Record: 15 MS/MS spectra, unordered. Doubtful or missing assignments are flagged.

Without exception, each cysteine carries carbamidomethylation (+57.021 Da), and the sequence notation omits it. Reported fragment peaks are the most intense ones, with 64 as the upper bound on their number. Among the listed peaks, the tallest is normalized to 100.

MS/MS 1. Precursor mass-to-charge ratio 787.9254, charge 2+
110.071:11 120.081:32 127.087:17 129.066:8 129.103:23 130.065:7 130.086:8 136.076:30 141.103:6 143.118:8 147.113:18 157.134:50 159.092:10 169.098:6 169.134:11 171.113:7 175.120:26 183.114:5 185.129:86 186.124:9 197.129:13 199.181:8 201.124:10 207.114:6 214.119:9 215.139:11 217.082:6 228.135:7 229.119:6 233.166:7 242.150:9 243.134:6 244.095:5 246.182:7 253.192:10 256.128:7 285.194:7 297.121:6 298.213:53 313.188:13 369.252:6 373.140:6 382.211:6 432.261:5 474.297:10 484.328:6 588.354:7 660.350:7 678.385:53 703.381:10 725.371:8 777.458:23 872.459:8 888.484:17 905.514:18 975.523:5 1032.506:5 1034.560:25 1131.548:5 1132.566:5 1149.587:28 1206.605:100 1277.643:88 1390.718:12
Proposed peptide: ALIAGN[Deamidated]EQVGFDLVK (confident, 99%)
Mods: deamidation on N6
Formula: C71H115N17O23
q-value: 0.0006
Peak assignments:
immonium F: 120.081
internal-AG: 129.066
y1-H2O: 129.103
y1-NH3: 130.086
y1: 147.113
a2: 157.134
b2: 185.129
internal-DL-CO: 201.124
internal-QV: 228.135
internal-DL: 229.119
internal-IAG: 242.150
internal-AGN[Deamidated]: 244.095
y2: 246.182
b3: 298.213
b4: 369.252
internal-N[Deamidated]EQ: 373.140
y4: 474.297
y6: 678.385
y7: 777.458
y8-NH3: 888.484
y8: 905.514
y9: 1034.560
y10-NH3: 1132.566
y10: 1149.587
y11: 1206.605
y12: 1277.643
y13: 1390.718

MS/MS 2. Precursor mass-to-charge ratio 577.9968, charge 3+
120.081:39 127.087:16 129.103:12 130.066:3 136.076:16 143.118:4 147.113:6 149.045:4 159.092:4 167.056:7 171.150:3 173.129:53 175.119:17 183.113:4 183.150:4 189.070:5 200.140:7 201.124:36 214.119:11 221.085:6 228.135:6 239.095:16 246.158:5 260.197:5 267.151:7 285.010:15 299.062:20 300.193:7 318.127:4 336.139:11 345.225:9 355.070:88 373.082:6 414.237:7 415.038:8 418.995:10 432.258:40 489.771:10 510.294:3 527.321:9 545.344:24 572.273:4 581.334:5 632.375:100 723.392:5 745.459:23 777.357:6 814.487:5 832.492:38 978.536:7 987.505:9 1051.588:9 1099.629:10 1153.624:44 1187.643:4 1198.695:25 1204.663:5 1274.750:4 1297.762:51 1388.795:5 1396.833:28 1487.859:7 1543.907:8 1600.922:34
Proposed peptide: MGFVVVVELTQRPTR (fairly confident, 90%)
Mods: none
Formula: C77H130N22O21S
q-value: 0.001
Peak assignments:
immonium F: 120.081
y1: 175.119
b2: 189.070
b3-H2O: 318.127
b3: 336.139
y9: 1099.629
y10: 1198.695
y11: 1297.762
y12: 1396.833
y13: 1543.907
y14: 1600.922

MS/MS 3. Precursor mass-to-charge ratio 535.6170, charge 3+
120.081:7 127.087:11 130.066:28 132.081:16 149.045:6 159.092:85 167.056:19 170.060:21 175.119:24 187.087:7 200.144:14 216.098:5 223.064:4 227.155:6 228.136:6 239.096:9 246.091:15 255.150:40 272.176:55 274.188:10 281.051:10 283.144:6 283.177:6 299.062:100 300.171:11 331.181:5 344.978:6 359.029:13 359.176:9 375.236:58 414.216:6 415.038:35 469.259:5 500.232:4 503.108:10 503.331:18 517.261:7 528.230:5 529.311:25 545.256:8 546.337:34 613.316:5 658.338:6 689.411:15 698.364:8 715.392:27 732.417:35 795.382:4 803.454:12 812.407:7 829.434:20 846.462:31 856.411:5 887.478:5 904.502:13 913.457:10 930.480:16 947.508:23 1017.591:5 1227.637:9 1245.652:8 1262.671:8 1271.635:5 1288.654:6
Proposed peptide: WLGGMLTNWK[Carbamyl]TVR (fairly confident, 90%)
Mods: carbamylation on K10
Formula: C73H113N21O18S
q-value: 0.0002
Peak assignments:
immonium W: 159.092
y1: 175.119
internal-TN: 216.098
internal-LGG: 228.136
internal-GGM: 246.091
a2: 272.176
y2: 274.188
b2: 300.171
internal-LGGM: 359.176
y3: 375.236
b4: 414.216
a5: 517.261
y4-NH3: 529.311
b5: 545.256
y4: 546.337
b6: 658.338
y5-NH3: 715.392
y5: 732.417
y6-NH3: 829.434
y6: 846.462
b8-NH3: 856.411
y7-NH3: 930.480
y7: 947.508
y11-NH3: 1288.654

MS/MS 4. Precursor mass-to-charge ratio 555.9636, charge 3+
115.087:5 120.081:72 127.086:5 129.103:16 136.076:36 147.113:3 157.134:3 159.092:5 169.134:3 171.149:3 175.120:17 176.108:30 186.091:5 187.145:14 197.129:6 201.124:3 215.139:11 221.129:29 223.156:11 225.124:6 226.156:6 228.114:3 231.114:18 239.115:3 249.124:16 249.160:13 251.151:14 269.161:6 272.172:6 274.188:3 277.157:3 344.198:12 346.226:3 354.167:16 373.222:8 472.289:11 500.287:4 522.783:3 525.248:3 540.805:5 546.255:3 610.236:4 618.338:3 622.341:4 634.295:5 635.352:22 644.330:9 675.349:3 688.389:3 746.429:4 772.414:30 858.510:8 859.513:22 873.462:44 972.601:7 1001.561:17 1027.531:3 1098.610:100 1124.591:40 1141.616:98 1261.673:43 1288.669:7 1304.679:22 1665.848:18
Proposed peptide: FTIYPK[Carbamyl]THYVTPR (fairly confident, 90%)
Mods: carbamylation on K6
Formula: C79H116N20O20
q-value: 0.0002
Peak assignments:
immonium F: 120.081
immonium Y: 136.076
y1: 175.120
internal-TI-CO: 187.145
internal-TI-H2O: 197.129
internal-VT: 201.124
internal-TI: 215.139
a2: 221.129
b2-H2O: 231.114
internal-TH: 239.115
b2: 249.124
internal-IY-CO: 249.160
internal-PK[Carbamyl]: 269.161
y2: 272.172
internal-IY: 277.157
b3-H2O: 344.198
y3: 373.222
y4: 472.289
y8²⁺: 522.783
y5: 635.352
y10-NH3²⁺: 644.330
y6: 772.414
y7: 873.462
y8-NH3: 1027.531
y9-NH3: 1124.591
y9: 1141.616
y10: 1304.679

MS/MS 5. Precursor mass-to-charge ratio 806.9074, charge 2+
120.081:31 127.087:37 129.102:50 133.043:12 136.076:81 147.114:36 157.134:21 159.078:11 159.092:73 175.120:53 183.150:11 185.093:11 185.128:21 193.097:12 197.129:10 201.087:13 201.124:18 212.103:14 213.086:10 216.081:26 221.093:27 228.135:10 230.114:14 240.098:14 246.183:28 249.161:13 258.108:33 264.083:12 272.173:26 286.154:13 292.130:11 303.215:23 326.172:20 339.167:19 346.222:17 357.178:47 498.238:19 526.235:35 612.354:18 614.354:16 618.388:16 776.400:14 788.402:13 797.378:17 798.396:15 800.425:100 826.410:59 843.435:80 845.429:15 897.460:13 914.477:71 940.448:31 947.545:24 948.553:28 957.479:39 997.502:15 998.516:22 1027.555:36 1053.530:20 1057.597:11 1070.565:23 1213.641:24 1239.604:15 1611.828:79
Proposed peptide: QEVWLNPVDADK[Carbamyl]R (fairly confident, 90%)
Mods: carbamylation on K12
Formula: C70H109N21O23
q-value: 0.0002
Peak assignments:
immonium W: 159.092
y1: 175.120
a2: 230.114
b2-H2O: 240.098
b2: 258.108
b3-H2O: 339.167
y2: 346.222
b3: 357.178
b4-NH3: 526.235
precursor-NH3²⁺: 798.396
y7-NH3: 826.410
y7: 843.435
y8-NH3: 940.448
y8: 957.479
y9-NH3: 1053.530
y9: 1070.565

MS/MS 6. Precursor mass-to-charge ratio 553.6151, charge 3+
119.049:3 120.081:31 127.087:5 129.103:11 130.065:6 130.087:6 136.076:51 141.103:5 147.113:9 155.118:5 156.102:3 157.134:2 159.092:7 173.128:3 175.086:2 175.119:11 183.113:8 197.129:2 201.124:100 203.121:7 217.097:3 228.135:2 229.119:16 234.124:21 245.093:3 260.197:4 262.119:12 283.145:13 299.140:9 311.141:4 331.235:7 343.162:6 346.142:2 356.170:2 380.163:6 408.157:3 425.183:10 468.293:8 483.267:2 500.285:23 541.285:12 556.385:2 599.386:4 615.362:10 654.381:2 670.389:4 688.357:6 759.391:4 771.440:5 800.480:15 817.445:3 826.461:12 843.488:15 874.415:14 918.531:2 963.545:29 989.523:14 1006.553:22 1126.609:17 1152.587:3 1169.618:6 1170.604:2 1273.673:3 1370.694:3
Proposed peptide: DLNFYYGK[Carbamyl]FHALK (fairly confident, 85%)
Mods: carbamylation on K8
Formula: C80H111N19O20
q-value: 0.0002
Peak assignments:
immonium F: 120.081
y1-H2O: 129.103
y1-NH3: 130.087
immonium Y: 136.076
y1: 147.113
a2: 201.124
internal-LN: 228.135
b2: 229.119
internal-NF-CO: 234.124
y2: 260.197
internal-NF: 262.119
internal-FY-CO: 283.145
internal-FY: 311.141
y3: 331.235
b3: 343.162
internal-FHA: 356.170
internal-NFY: 425.183
y4: 468.293
y5: 615.362
y7-NH3: 826.461
y7: 843.488
y8-NH3: 989.523
y8: 1006.553
y9-NH3: 1152.587
y9: 1169.618

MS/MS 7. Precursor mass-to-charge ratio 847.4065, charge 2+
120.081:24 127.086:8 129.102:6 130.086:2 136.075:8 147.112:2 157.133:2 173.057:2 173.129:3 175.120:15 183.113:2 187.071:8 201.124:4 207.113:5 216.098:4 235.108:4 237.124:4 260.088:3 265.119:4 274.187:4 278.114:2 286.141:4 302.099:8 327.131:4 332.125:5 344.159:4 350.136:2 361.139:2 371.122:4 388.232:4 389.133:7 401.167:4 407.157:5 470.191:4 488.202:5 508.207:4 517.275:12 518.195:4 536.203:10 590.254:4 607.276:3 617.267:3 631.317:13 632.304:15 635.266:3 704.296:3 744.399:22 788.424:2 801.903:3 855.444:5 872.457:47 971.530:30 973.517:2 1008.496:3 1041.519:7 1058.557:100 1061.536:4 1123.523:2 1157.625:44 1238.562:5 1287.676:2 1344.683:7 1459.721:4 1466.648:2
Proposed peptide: FSDGEVSVQINENVR as its M+1 isotope (fairly confident, 85%)
Mods: none
Formula: C71H113N21O27
Peak assignments:
immonium F: 120.081
internal-DG: 173.057
y1: 175.120
internal-GE: 187.071
a2: 207.113
b2: 235.108
internal-SDG: 260.088
y2: 274.187
internal-GEV: 286.141
internal-DGE: 302.099
b3-H2O: 332.125
b3: 350.136
y3: 388.232
internal-SDGE: 389.133
internal-DGEV: 401.167
b4: 407.157
a5: 508.207
y4: 517.275
b5-H2O: 518.195
b5: 536.203
a6: 607.276
b6-H2O: 617.267
y5: 631.317
b6: 635.266
b7-H2O: 704.296
y6: 744.399
y7-NH3: 855.444
y7: 872.457
y8: 971.530
y9-NH3: 1041.519
y9: 1058.557
y10: 1157.625

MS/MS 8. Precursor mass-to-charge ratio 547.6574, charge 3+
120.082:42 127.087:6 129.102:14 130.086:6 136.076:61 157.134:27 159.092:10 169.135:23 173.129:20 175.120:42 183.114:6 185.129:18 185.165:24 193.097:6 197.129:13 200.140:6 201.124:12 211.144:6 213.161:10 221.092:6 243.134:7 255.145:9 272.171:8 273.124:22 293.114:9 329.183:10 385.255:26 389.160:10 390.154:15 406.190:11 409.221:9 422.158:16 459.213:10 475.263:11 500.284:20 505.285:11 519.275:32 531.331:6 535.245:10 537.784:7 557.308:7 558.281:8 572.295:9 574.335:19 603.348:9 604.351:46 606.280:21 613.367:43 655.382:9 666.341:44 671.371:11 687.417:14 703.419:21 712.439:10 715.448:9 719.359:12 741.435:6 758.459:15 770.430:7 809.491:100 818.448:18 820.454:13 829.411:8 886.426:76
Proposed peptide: LVTDELVIALVK[Carbamyl]ER (fairly confident, 90%)
Mods: carbamylation on K12
Formula: C73H129N19O23
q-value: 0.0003
Peak assignments:
y1: 175.120
a2: 185.165
b2: 213.161
y3: 475.263
y4-NH3: 557.308
b5: 558.281
y4: 574.335
y11-H2O²⁺: 655.382
b6: 671.371
y5: 687.417
y6-NH3: 741.435
y6: 758.459
b7: 770.430

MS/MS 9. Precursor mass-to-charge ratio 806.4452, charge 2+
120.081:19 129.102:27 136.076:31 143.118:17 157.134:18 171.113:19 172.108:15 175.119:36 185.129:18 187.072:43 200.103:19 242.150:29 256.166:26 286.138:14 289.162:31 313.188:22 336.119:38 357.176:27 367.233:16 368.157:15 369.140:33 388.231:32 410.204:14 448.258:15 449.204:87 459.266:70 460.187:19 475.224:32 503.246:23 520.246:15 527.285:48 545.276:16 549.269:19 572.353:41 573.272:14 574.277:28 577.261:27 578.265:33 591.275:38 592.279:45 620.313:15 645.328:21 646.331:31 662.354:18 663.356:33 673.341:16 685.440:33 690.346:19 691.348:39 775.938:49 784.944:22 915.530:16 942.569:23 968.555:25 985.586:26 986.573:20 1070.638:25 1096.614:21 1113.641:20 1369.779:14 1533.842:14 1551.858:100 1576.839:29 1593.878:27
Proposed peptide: QAGELQEK[Carbamyl]LIAVNR (fairly confident, 90%)
Mods: carbamylation on K8
Formula: C68H118N22O23
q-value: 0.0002
Peak assignments:
a2: 172.108
y1: 175.119
b2: 200.103
y2: 289.162
b4-H2O: 368.157
b4-NH3: 369.140
y3: 388.231
y4: 459.266
y5: 572.353
y6: 685.440
y8-NH3: 968.555
y8: 985.586
y9-NH3: 1096.614
y9: 1113.641

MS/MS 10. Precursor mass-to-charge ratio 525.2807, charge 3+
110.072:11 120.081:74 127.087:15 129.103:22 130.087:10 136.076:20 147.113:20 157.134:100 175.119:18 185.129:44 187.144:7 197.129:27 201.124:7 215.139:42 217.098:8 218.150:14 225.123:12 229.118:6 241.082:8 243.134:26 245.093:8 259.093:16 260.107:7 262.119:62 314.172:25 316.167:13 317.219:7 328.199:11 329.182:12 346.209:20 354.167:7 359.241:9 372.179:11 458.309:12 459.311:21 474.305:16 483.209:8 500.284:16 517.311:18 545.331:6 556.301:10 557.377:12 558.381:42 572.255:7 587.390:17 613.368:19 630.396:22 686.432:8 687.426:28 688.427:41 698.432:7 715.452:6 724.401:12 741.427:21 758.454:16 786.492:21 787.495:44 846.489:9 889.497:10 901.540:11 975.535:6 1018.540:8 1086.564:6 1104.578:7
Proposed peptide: ALEIEEMQLK[Carbamyl]QAK (fairly confident, 90%)
Mods: carbamylation on K10
Formula: C67H116N18O23S
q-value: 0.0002
Peak assignments:
y1-H2O: 129.103
y1-NH3: 130.087
y1: 147.113
a2: 157.134
b2: 185.129
y2-NH3: 201.124
y2: 218.150
b3: 314.172
y3-H2O: 328.199
y3-NH3: 329.182
y3: 346.209
internal-EIE-H2O: 354.167
internal-EIE: 372.179
y4-NH3: 500.284
y4: 517.311
b5: 556.301
y5-NH3: 613.368
y5: 630.396
y6-NH3: 741.427
y6: 758.454
y7: 889.497
y8: 1018.540

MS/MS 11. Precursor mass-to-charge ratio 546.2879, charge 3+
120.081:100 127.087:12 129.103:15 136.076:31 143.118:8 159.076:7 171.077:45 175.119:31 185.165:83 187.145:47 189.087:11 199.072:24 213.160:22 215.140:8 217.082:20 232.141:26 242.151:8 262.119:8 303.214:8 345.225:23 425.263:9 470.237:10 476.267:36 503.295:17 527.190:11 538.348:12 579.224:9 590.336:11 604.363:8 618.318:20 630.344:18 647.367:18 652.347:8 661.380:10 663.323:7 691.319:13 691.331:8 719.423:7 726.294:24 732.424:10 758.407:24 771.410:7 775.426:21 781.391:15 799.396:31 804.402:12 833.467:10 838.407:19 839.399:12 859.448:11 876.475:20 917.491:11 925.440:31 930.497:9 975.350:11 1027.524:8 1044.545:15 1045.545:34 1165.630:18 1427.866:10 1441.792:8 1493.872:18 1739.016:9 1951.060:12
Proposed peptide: none found

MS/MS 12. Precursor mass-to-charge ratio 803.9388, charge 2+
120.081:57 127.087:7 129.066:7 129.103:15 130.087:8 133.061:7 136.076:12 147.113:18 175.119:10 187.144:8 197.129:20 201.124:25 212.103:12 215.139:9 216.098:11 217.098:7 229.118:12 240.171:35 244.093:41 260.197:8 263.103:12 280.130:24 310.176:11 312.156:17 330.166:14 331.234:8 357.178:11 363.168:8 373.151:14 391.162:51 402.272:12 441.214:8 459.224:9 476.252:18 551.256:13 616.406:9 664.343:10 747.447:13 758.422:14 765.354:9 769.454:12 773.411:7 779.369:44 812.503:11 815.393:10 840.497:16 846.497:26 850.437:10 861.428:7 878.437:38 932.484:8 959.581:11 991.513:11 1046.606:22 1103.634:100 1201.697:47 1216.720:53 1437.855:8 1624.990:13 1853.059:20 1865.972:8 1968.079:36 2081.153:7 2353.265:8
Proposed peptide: FN[Deamidated]QIGSLTETLAAIK (confident, 98%)
Mods: deamidation on N2
Formula: C72H119N17O24
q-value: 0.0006
Peak assignments:
immonium F: 120.081
y1-H2O: 129.103
y1-NH3: 130.087
y1: 147.113
y2: 260.197
b2: 263.103
y3: 331.234
internal-N[Deamidated]QI: 357.178
a3: 363.168
b3-H2O: 373.151
b3: 391.162
y4: 402.272
y6: 616.406
y8: 846.497
y9: 959.581
y10: 1046.606
y11: 1103.634
y12: 1216.720

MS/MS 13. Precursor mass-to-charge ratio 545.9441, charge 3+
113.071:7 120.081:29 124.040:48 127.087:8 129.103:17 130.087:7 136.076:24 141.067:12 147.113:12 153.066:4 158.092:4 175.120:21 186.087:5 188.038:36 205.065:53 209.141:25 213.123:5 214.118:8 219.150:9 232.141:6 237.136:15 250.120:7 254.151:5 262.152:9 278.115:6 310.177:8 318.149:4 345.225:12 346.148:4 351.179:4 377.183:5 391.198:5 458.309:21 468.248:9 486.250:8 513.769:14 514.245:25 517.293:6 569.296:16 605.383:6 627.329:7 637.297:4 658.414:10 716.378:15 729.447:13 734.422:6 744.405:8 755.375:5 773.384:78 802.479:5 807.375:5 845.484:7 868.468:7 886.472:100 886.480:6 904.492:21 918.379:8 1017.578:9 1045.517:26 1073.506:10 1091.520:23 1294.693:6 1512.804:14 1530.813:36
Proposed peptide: QVYYLSM[Oxidation]EFLIGR as its M+1 isotope (leaning, 75%)
Peak assignments:
immonium F: 120.081
immonium Y: 136.076
y1-NH3: 158.092
y1: 175.120
y2: 232.141
y3: 345.225
b3: 391.198
y4: 458.309
y5: 605.383
y6: 734.422
y8-CH4SO: 904.492
y9-CH4SO: 1017.578

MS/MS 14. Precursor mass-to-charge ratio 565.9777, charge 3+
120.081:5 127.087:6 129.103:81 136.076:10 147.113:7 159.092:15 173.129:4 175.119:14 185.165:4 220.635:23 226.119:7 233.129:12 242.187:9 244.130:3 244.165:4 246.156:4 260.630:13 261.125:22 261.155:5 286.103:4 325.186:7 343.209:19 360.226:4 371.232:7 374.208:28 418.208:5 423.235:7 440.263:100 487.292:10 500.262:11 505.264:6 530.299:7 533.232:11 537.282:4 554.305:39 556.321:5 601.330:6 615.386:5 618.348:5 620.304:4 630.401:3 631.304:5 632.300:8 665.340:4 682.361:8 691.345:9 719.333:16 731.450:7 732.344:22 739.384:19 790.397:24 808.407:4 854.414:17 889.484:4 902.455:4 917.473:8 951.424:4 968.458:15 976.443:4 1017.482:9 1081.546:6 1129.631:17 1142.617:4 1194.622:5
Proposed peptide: IKPYLLNN[Deamidated]GQNPPAR (confident, 98%)
Mods: deamidation on N8
Formula: C76H122N22O22
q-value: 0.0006
Peak assignments:
immonium Y: 136.076
y1: 175.119
y4²⁺: 220.635
internal-PY-CO: 233.129
b2: 242.187
y2: 246.156
internal-PY: 261.125
y3: 343.209
internal-PYL: 374.208
y4-NH3: 423.235
y4: 440.263
internal-PYLL: 487.292
y5-NH3: 537.282
y5: 554.305
b5: 615.386
y6-NH3: 665.340
y6: 682.361
y7: 739.384
y8: 854.414
y9-NH3: 951.424
y9: 968.458
y10: 1081.546
b10: 1142.617
y11: 1194.622

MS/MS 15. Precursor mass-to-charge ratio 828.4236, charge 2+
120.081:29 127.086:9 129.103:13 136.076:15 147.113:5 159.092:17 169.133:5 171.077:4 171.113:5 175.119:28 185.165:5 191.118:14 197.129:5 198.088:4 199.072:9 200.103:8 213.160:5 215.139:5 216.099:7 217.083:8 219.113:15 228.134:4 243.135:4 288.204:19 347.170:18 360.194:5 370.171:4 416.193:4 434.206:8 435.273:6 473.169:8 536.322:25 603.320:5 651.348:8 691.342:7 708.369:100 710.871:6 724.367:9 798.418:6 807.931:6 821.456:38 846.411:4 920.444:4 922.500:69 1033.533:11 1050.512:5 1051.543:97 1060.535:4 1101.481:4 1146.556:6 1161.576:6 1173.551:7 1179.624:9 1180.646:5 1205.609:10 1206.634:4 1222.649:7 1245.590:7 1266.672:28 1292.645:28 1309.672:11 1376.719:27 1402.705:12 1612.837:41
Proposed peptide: FAQSK[Carbamyl]ETIGDTFLR (fairly confident, 90%)
Mods: carbamylation on K5
Formula: C73H114N20O24
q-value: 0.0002
Peak assignments:
immonium F: 120.081
internal-IG: 171.113
y1: 175.119
a2: 191.118
internal-TI-H2O: 197.129
internal-QS-H2O: 198.088
internal-DT-H2O: 199.072
internal-AQ: 200.103
internal-TI: 215.139
internal-QS: 216.099
internal-DT: 217.083
b2: 219.113
y2: 288.204
b3: 347.170
b4-H2O: 416.193
b4: 434.206
y3: 435.273
y4: 536.322
y10-NH3²⁺: 603.320
y5: 651.348
y6-NH3: 691.342
y6: 708.369
y7: 821.456
y8: 922.500
y9-H2O: 1033.533
y9: 1051.543
y10-NH3: 1205.609
y10: 1222.649
y11-NH3: 1292.645
y11: 1309.672

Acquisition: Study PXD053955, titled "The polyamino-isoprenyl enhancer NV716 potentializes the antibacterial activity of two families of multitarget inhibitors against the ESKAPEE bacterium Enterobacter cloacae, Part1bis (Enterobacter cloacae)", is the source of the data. Biological source: Enterobacter cloacae. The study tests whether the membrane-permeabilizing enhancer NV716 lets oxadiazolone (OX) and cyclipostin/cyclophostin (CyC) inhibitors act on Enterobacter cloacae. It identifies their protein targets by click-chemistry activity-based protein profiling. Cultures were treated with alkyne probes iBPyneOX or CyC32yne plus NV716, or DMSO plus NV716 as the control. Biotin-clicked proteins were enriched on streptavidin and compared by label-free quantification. Digestion enzyme: trypsin. Measured on Q Exactive Plus. Peaks come from MaxQuant's processed lists, in which most multiply charged fragments are given as 1+.